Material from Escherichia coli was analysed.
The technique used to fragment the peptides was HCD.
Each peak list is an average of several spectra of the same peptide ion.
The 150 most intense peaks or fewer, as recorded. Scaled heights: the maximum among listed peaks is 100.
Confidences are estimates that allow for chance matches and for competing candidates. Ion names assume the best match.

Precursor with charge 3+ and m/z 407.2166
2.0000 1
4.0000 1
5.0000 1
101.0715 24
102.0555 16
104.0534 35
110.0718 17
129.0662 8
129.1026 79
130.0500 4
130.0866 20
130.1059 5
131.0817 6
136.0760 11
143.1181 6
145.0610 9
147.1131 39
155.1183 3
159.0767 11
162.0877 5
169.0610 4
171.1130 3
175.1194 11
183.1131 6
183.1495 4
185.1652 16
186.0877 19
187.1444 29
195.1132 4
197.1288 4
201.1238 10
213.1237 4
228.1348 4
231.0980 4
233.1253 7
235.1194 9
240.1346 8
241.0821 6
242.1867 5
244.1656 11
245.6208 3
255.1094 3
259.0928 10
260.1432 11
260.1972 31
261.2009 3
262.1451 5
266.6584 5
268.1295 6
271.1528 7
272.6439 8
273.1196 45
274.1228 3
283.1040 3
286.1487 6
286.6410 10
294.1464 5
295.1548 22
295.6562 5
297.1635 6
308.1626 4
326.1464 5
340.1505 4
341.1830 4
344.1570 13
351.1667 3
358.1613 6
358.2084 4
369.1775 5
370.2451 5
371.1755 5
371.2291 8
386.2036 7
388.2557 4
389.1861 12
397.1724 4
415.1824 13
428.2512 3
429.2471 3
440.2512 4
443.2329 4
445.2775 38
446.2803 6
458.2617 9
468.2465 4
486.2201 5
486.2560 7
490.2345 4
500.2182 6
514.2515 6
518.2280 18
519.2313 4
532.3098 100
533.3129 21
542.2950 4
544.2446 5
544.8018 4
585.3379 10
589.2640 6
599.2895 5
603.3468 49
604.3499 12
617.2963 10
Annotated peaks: 101.0715 is imm. Q | 102.0555 is imm. E | 104.0534 is imm. M | 129.1026 is y1-H2O | 130.0866 is y1-NH3 | 130.1059 is y1-H2O 13C | 131.0817 is internal-AS-CO | 143.1181 is internal-VA-CO | 145.0610 is internal-SG | 147.1131 is y1 | 159.0767 is internal-AS | 171.1130 is internal-VA | 186.0877 is internal-GQ | 231.0980 is internal-EE-CO | 241.0821 is internal-EE-H2O | 242.1867 is y2-H2O | 255.1094 is internal-SGQ-H2O | 259.0928 is internal-EE | 260.1432 is b2 | 260.1972 is y2 | 261.2009 is y2 13C | 266.6584 is y5++ | 273.1196 is internal-SGQ | 274.1228 is internal-SGQ 13C | 340.1505 is internal-EEV-H2O | 344.1570 is internal-ASGQ | 358.1613 is internal-EEV | 370.2451 is y3-H2O | 371.1755 is b3-H2O | 371.2291 is y3-NH3 | 386.2036 is internal-SGQI | 388.2557 is y3 | 389.1861 is b3 | 428.2512 is y4-NH3 | 445.2775 is y4 | 446.2803 is y4 13C | 486.2560 is internal-KEEV | 490.2345 is a4 | 500.2182 is b4-H2O | 518.2280 is b4 | 519.2313 is b4 13C | 532.3098 is y5 | 533.3129 is y5 13C | 544.8018 is y10++ | 585.3379 is y6-H2O | 599.2895 is b5-H2O | 603.3468 is y6 | 604.3499 is y6 13C | 617.2963 is b5
Top hit: MKEEVASGQIK
Conf.: confident, 99%
Also possible: none in contention
Modified residues: none
Formula: C51H90N14O18S
Monoisotopic mass: 1218.6278 Da
Protein match: Multidrug resistance protein MdtE (mdtE, P37636)
Stretches of unproven order: none